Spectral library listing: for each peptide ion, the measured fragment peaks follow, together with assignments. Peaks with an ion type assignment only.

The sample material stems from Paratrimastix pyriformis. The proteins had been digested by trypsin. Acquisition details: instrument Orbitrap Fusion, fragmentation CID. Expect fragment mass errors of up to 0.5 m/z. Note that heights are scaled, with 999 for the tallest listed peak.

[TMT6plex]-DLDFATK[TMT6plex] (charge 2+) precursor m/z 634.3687
[345.2,199] "b1"
[376.3,96] "y1"
[430.3,45] "a2"
[458.3,75] "b2"
[477.3,177] "y2"
[478.2,13] "y2 M+1"
[548.3,155] "y3"
[549.2,14] "y3 M+1"
[555.4,20] "b3-H2O"
[573.3,999] "b3"
[625.3,309] "p-H2O(2+)"
[695.4,904] "y4"
[720.3,126] "b4"
[721.4,13] "b4 M+1"
[791.4,111] "b5"
[810.4,168] "y5"
[892.3,54] "b6"
[923.5,156] "y6"
How sure: very high

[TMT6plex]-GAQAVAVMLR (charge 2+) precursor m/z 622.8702
[175.0,37] "y1"
[259.2,46] "a1"
[271.2,134] "y2-NH3"
[287.2,112] "b1"
[288.1,63] "y2"
[330.3,113] "a2"
[358.2,163] "b2"
[402.2,283] "y3-NH3"
[419.3,100] "y3"
[458.2,41] "a3"
[486.3,299] "b3"
[487.2,32] "b3 M+1"
[518.2,89] "y4"
[529.2,40] "a4"
[557.3,457] "b4"
[558.3,44] "b4 M+1"
[589.4,245] "y5"
[614.1,835] "p-H2O(2+)"
[656.3,552] "b5"
[688.2,118] "y6"
[699.4,198] "a6"
[727.4,837] "b6"
[728.6,57] "b6 M+1"
[759.4,316] "y7"
[826.5,999] "b7"
[887.5,370] "y8"
[957.5,789] "b8"
[1070.7,416] "b9"
[1071.5,38] "b9 M+1"
How sure: very high